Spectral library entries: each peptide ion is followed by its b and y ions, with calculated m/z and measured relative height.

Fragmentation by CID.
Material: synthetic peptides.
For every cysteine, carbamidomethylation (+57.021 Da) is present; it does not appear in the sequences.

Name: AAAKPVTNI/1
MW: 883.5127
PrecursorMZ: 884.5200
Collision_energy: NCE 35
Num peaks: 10
342.214 3 b4
347.193 6 y3
439.266 3 b5
538.335 22 b6
543.314 100 y5
639.382 18 b7
671.409 24 y6
742.446 12 y7
753.425 20 b8
813.483 1 y8

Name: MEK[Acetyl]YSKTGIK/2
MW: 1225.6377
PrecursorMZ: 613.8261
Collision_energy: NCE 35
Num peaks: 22
260.197 3 y2
261.090 10 b2
317.218 8 y3
341.149 4 b5++
398.732 2 y7++
418.266 19 y4
431.196 53 b3
455.721 1 b7++
483.785 100 y8++
540.773 3 b9++
546.361 9 y5
548.306 27 y9++
594.259 9 b4
633.393 41 y6
681.291 4 b5
796.456 77 y7
809.386 4 b6
910.434 8 b7
966.562 44 y8
967.455 21 b8
1080.539 32 b9
1095.604 6 y9

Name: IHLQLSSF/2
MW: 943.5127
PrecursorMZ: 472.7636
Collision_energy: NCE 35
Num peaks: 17
166.086 80 y1
246.650 1 b4++
251.150 12 b2
253.118 83 y2
303.192 3 b5++
340.150 57 y3
346.708 4 b6++
364.234 13 b3
390.224 38 b7++
416.222 7 y7++
453.234 35 y4
492.293 37 b4
581.293 13 y5
605.377 100 b5
692.409 98 b6
694.377 18 y6
779.441 94 b7

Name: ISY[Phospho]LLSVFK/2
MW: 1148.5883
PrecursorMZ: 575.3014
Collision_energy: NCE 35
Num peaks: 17
201.123 30 b2
240.644 2 y4++
294.181 33 y2
393.250 17 y3
444.153 31 b3
475.243 13 y7++
480.282 100 y4
518.759 20 y8++
557.237 66 b4
593.366 40 y5
670.321 27 b5
706.450 26 y6
757.353 5 b6
856.422 4 b7
949.479 50 y7
1003.490 2 b8
1036.511 22 y8

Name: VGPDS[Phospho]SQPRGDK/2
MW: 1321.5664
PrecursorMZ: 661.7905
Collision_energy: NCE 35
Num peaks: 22
254.150 1 b3
319.161 3 y3
350.690 3 y6++
369.177 24 b4
475.262 6 y4
477.706 4 y8++
502.714 10 b9++
531.224 15 b10++
535.219 100 y9++
536.175 4 b5
572.315 45 y5
583.746 29 y10++
588.738 14 b11++
623.207 3 b6
700.374 3 y6
751.266 6 b7
787.406 12 y7
954.404 19 y8
1004.420 4 b9
1061.441 2 b10
1069.431 2 y9
1176.468 9 b11

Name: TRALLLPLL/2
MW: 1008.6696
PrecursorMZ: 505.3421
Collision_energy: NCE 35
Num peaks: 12
245.186 1 y2
342.239 87 y3
383.253 22 b7++
439.795 46 b8++
442.277 4 b4
455.323 22 y4
555.361 26 b5
568.407 2 y5
668.445 100 b6
752.528 2 y7
765.498 2 b7
878.582 10 b8